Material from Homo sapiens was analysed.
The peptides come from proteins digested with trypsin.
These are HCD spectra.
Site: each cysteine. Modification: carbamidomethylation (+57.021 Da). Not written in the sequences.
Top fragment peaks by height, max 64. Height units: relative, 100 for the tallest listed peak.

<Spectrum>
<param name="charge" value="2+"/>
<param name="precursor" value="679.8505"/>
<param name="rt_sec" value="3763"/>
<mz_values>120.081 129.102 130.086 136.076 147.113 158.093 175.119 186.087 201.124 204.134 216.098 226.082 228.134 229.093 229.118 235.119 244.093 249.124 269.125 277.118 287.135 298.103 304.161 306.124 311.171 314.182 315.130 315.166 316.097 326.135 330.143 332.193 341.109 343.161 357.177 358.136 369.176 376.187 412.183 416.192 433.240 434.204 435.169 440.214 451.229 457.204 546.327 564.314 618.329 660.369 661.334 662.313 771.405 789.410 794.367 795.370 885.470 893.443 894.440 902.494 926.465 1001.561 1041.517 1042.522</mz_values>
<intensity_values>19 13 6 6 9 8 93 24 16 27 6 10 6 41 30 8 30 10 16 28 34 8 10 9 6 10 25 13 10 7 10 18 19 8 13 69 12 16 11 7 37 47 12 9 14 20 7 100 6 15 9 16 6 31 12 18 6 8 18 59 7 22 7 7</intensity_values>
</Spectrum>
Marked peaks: [(147.11, "y1"), (204.13, "y2"), (332.19, "y3"), (433.24, "y4"), (546.33, "y5"), (660.37, "y6"), (789.41, "y7"), (902.49, "y8"), (1001.56, "y9"), (229.09, "b2"), (358.14, "b3"), (457.20, "b4"), (926.47, "b8"), (129.10, "y1-H2O"), (130.09, "y1-NH3"), (314.18, "y3-H2O"), (315.17, "y3-NH3"), (771.41, "y7-H2O"), (885.47, "y8-NH3"), (341.11, "b3-NH3"), (795.37, "b7-H2O"), (330.14, "a3"), (269.13, "int TQG-H2O"), (287.14, "int TQG"), (343.16, "int NEV"), (357.18, "int LEN")]
Call: [Carbamyl]-ANEVLENLTQGK
Est. probability: 0.99
Calculated monoisotopic mass: 1357.6838 Da
Backbone bonds with an ion: 10 of 11
Organism: Homo sapiens
Neutral mass: 1357.686 Da
Order not shown by the fragments: A1-N2